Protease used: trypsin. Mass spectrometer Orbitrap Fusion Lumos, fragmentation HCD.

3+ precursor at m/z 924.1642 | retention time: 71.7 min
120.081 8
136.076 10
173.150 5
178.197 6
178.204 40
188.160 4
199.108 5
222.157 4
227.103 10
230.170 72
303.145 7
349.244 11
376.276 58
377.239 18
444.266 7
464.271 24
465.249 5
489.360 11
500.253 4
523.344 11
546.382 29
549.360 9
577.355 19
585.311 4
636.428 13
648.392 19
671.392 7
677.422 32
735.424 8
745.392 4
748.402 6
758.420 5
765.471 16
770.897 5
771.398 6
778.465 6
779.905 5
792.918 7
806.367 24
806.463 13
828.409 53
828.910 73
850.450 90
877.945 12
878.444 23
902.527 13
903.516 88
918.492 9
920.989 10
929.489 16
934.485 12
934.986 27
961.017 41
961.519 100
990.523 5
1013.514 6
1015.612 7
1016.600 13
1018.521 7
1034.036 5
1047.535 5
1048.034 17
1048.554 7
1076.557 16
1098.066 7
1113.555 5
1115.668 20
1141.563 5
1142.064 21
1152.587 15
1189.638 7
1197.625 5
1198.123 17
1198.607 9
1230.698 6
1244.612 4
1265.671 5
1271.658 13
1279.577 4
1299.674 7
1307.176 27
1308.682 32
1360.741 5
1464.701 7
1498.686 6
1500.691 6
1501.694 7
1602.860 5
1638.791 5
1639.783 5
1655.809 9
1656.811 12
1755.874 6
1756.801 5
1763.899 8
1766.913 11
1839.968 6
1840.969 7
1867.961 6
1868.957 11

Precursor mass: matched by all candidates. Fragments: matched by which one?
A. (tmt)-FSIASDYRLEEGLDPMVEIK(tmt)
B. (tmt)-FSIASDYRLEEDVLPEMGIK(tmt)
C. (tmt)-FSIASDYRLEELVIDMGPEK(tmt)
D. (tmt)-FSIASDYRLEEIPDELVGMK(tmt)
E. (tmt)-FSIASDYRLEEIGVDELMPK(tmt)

Choice B ((tmt)-FSIASDYRLEEDVLPEMGIK(tmt)). Matched fragment ions of the b and y series: 17 for A, 27 for B, 15 for C, 15 for D and 16 for E.

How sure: almost certain, 99%
Annotated peaks:
376.276	y(1)
489.360	y(2)
546.382	y(3)
677.422	y(4)
806.463	y(5)
903.516	y(6)
1016.600	y(7)
1115.668	y(8)
1230.698	y(9)
961.017	y(14)^2
1197.625	y(19)^2
377.239	b(1)
464.271	b(2)
577.355	b(3)
648.392	b(4)
735.424	b(5)
850.450	b(6)
1013.514	b(7)
585.311	b(8)^2
770.897	b(11)^2
1655.809	b(12)
828.409	b(12)^2
877.945	b(13)^2
1867.961	b(14)
934.485	b(14)^2
1047.535	b(16)^2
1141.563	b(18)^2
792.918	y(12)-NH3^2
1152.587	b(8)-NH3
1265.671	b(9)-NH3
1638.791	b(12)-NH3
349.244	a(1)
549.360	a(3)
1839.968	a(14)
918.492	precursor-NH3^3
199.108	int PE-CO
227.103	int PE
120.081	imm F
136.076	imm Y
230.170	cleaved tag
771.398	b(11)^2 M+1
828.910	b(12)^2 M+1
878.444	b(13)^2 M+1
1639.783	b(12)-NH3 M+1
1656.811	b(12) M+1
1840.969	a(14) M+1
1868.957	b(14) M+1